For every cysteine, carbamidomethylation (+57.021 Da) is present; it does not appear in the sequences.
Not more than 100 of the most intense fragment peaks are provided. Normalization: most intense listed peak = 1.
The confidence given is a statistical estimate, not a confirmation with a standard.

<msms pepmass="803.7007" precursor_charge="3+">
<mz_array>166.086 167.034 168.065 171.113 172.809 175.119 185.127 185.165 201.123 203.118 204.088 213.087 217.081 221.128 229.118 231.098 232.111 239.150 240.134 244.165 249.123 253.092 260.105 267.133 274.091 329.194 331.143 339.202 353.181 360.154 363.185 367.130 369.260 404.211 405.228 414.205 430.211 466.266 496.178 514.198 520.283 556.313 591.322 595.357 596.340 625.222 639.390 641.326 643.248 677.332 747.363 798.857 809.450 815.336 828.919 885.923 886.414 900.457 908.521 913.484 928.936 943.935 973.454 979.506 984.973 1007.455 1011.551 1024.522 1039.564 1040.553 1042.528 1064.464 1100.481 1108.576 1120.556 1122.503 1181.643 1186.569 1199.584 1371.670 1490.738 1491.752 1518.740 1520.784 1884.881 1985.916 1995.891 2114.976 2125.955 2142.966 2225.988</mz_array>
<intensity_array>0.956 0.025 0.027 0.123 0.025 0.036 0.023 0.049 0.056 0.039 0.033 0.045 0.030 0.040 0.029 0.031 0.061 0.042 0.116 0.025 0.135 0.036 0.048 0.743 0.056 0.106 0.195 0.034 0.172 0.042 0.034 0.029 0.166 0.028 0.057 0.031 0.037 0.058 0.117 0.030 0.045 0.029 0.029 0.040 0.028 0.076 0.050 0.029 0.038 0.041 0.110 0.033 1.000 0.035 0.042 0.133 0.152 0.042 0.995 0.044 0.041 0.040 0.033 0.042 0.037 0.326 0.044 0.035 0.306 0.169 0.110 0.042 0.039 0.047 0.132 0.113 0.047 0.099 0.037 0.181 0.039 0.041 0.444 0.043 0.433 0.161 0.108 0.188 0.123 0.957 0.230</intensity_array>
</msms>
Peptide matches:
1. LVRPEVDVMCTAFHDNEETF, 99%
Calculated mass: 2408.0777 Da; Explained intensity: 69%; Cleavages seen: 13 of 19
Ion assignments: [(809.450, "b7"), (908.521, "b8"), (2142.966, "b18"), (166.086, "y1"), (267.133, "y2"), (1518.740, "b13"), (1884.881, "b16"), (1007.455, "b17²⁺"), (1039.564, "b9"), (2225.988, "b19-H2O"), (1371.670, "b12"), (369.260, "b3"), (249.123, "y2-H2O"), (885.923, "b15²⁺"), (2125.955, "b18-NH3"), (496.178, "HDNE internal"), (1122.503, "b19²⁺"), (1995.891, "b17-H2O"), (405.228, "b7²⁺"), (201.123, "EV-CO internal"), (185.165, "a2"), (213.087, "ET-H2O internal"), (520.283, "b9²⁺"), (677.332, "b12-H2O²⁺"), (1491.752, "a13 isotope"), (595.357, "b5"), (1490.738, "a13"), (1199.584, "b10"), (253.092, "HD internal"), (339.202, "b6-NH3²⁺"), (231.098, "ET internal"), (229.118, "EV internal")]

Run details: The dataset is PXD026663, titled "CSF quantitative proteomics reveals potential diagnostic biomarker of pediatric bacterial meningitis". Sampled organism(s): Homo sapiens. Sample conditions: material: cerebrospinal fluid. Proteins were subjected to digestion with trypsin. MS/MS acquired on Q Exactive. Charge deconvolution was applied to those fragments whose charge was readable.